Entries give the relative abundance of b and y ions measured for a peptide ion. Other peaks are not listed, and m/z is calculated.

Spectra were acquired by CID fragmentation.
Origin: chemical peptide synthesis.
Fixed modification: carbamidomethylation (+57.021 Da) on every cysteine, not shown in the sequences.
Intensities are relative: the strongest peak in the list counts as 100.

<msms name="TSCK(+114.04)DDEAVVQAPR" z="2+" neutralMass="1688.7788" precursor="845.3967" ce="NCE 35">
<masses>272.172 343.209 471.267 570.336 591.255 669.404 671.341 706.282 740.441 751.357 794.873 821.309 869.484 950.352 984.511 1021.389 1099.538 1120.458 1219.526 1341.676 1347.584 1418.622</masses>
<heights>14 32 46 100 7 28 8 9 22 26 3 11 18 9 17 12 24 44 29 5 20 15</heights>
<label>"y2" "y3" "y4" "y5" "b4" "y6" "y11 2+" "b5" "y7" "y12 2+" "y13 2+" "b6" "y8" "b7" "y9" "b8" "y10" "b9" "b10" "y11" "b11" "b12"</label>
</msms>

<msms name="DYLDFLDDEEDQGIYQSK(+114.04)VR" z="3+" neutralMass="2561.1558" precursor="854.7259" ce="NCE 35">
<masses>279.098 392.182 447.743 504.285 507.209 516.325 532.796 596.825 603.357 654.277 718.860 731.416 767.361 783.381 840.895 882.388 894.479 898.408 954.950 997.415 1007.563 1028.484 1064.585 1085.998 1126.458 1142.540 1144.995 1192.643 1194.529 1255.500 1498.586 1668.691</masses>
<heights>10 8 4 1 8 2 3 3 8 15 7 6 17 8 11 3 10 34 36 3 2 26 3 100 1 57 4 4 2 1 2 1</heights>
<label>"b2" "b3" "y6 2+" "y7 2+" "b4" "y3" "y8 2+" "y9 2+" "y4" "b5" "y11 2+" "y5" "b6" "y12 2+" "y13 2+" "b7" "y6" "y14 2+" "y15 2+" "b8" "y7" "y16 2+" "y8" "y17 2+" "b9" "y18 2+" "b18 2+" "y9" "b19 2+" "b10" "b12" "b14"</label>
</msms>

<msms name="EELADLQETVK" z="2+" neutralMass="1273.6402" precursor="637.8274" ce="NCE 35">
<masses>246.181 259.092 347.229 372.177 443.214 452.243 476.271 508.785 558.241 604.330 671.325 717.414 799.383 832.441 903.478 928.426 1016.562 1029.474 1128.542</masses>
<heights>3 8 10 6 5 2 33 34 4 64 5 48 4 100 48 2 22 2 3</heights>
<label>"y2" "b2" "y3" "b3" "b4" "y8 2+" "y4" "y9 2+" "b5" "y5" "b6" "y6" "b7" "y7" "y8" "b8" "y9" "b9" "b10"</label>
</msms>

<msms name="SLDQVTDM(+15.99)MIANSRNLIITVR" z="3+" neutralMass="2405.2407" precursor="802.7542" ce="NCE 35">
<masses>316.150 357.747 375.235 444.209 488.319 492.819 536.335 543.277 593.357 601.403 628.875 644.325 685.417 714.487 750.938 759.352 789.866 824.455 828.530 846.888 881.969 903.430 906.387 932.493 959.972 982.027 984.631 1016.514 1037.428 1046.056 1067.038 1071.663 1103.570 1150.512 1221.549</masses>
<heights>3 1 1 4 3 2 4 9 10 5 23 3 11 2 6 3 3 9 2 3 16 3 2 100 2 35 3 3 4 16 6 2 35 4 2</heights>
<label>"b3" "y6 2+" "y3" "b4" "y4" "y8 2+" "y9 2+" "b5" "y10 2+" "y5" "y11 2+" "b6" "y12 2+" "y6" "y13 2+" "b7" "b14 2+" "y14 2+" "y7" "b15 2+" "y15 2+" "b16 2+" "b8" "y16 2+" "b17 2+" "y17 2+" "y8" "b18 2+" "b9" "y18 2+" "b19 2+" "y9" "y19 2+" "b10" "b11"</label>
</msms>

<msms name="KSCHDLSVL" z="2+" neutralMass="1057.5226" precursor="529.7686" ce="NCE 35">
<masses>216.134 231.170 318.202 371.171 376.165 414.687 431.286 464.221 465.721 513.224 628.251 683.372 741.335 828.367 843.403 927.435</masses>
<heights>1 4 1 4 2 9 2 100 1 4 7 1 10 8 4 4</heights>
<label>"b2" "y2" "y3" "b6 2+" "b3" "b7 2+" "y4" "b8 2+" "y8 2+" "b4" "b5" "y6" "b6" "b7" "y7" "b8"</label>
</msms>

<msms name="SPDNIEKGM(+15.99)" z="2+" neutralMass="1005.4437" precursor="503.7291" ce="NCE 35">
<masses>166.053 185.092 223.075 297.152 300.119 351.170 411.687 414.162 421.206 460.213 480.212 527.246 593.296 656.289 707.339 784.384 822.366 841.405</masses>
<heights>2 7 5 3 12 19 9 16 3 47 100 23 28 9 22 6 19 5</heights>
<label>"y1" "b2" "y2" "y5 2+" "b3" "y3" "y7 2+" "b4" "b8 2+" "y8 2+" "y4" "b5" "y5" "b6" "y6" "b7" "y7" "b8"</label>
</msms>

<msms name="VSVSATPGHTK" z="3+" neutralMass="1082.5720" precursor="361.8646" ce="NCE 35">
<masses>187.108 248.160 270.150 286.176 320.674 356.193 373.208 399.709 442.241 444.245 449.243 492.759 539.294 545.293 640.341 711.378 798.410</masses>
<heights>31 2 45 1 5 1 2 27 4 5 100 55 36 1 4 4 4</heights>
<label>"b2" "y2" "y5 2+" "b3" "y6 2+" "y7 2+" "b4" "y8 2+" "y4" "b5" "y9 2+" "y10 2+" "y5" "b6" "y6" "y7" "y8"</label>
</msms>

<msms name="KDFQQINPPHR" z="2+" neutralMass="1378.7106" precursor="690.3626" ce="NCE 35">
<masses>244.129 312.178 391.198 409.231 486.251 506.283 519.256 568.802 603.307 620.326 626.315 647.315 733.410 760.399 861.469 874.442 971.495 989.528 1136.596 1205.606 1251.623</masses>
<heights>2 1 4 9 4 100 5 7 5 37 28 5 22 13 20 35 5 10 12 12 8</heights>
<label>"b2" "y2" "b3" "y3" "b8 2+" "y4" "b4" "y9 2+" "b10 2+" "y5" "y10 2+" "b5" "y6" "b6" "y7" "b7" "b8" "y8" "y9" "b10" "y10"</label>
</msms>

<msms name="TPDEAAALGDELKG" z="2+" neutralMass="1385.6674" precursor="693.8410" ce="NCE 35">
<masses>199.108 204.134 314.135 317.218 366.200 443.177 446.261 472.756 514.214 537.277 561.288 585.251 594.791 618.309 643.317 656.289 731.393 769.373 802.430 826.394 873.468 941.421 944.505 1070.464 1073.547 1183.548 1188.574</masses>
<heights>1 3 8 11 3 19 14 3 19 7 23 36 18 100 65 32 43 30 58 7 62 14 46 20 14 41 18</heights>
<label>"b2" "y2" "b3" "y3" "y7 2+" "b4" "y4" "y10 2+" "b5" "y11 2+" "y5" "b6" "y12 2+" "y6" "y13 2+" "b7" "y7" "b8" "y8" "b9" "y9" "b10" "y10" "b11" "y11" "b12" "y12"</label>
</msms>

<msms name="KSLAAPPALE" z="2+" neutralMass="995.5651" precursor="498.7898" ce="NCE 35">
<masses>148.060 261.145 368.721 400.255 425.263 429.234 471.293 526.287 568.345 597.324 668.361 736.435 849.519</masses>
<heights>9 16 2 12 34 3 96 100 3 12 2 43 68</heights>
<label>"y1" "y2" "b8 2+" "b4" "b9 2+" "y4" "b5" "y5" "b6" "y6" "y7" "b8" "b9"</label>
</msms>

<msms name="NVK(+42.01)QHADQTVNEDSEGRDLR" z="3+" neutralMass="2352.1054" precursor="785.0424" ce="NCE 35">
<masses>288.203 384.224 416.717 474.231 512.283 538.752 582.294 595.773 616.353 639.315 645.308 649.342 695.831 703.837 720.379 759.861 817.374 832.427 835.406 852.893 897.898 921.422 963.464 985.452 1033.462 1070.504 1090.004 1163.580 1521.693</masses>
<heights>29 5 4 2 1 2 1 3 2 3 2 3 4 2 4 11 6 3 4 12 1 28 1 12 100 13 3 1 3</heights>
<label>"y2" "b3" "y7 2+" "y8 2+" "b4" "y9 2+" "b10 2+" "y10 2+" "y5" "b11 2+" "y11 2+" "b5" "y12 2+" "b12 2+" "b6" "y13 2+" "y14 2+" "y7" "b7" "y15 2+" "b16 2+" "y16 2+" "b8" "y17 2+" "b18 2+" "y18 2+" "b19 2+" "b10" "b13"</label>
</msms>

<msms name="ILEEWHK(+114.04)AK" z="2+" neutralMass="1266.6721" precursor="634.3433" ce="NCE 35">
<masses>218.150 227.175 299.177 356.218 392.217 456.738 460.288 485.261 521.259 561.291 577.801 597.347 671.340 783.426 808.399 912.469 1041.511 1050.537 1121.574 1154.595</masses>
<heights>4 17 1 9 21 11 48 14 92 5 100 72 4 52 18 43 53 23 27 3</heights>
<label>"y2" "b2" "y4 2+" "b3" "y5 2+" "y6 2+" "y3" "b4" "y7 2+" "b8 2+" "y8 2+" "y4" "b5" "y5" "b6" "y6" "y7" "b7" "b8" "y8"</label>
</msms>

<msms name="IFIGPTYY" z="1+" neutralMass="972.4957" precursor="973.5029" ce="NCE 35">
<masses>345.145 374.244 543.245 600.266 629.366 713.350 792.429 860.419</masses>
<heights>6 1 36 60 9 76 100 4</heights>
<label>"y2" "b3" "y4" "y5" "b6" "y6" "b7" "y7"</label>
</msms>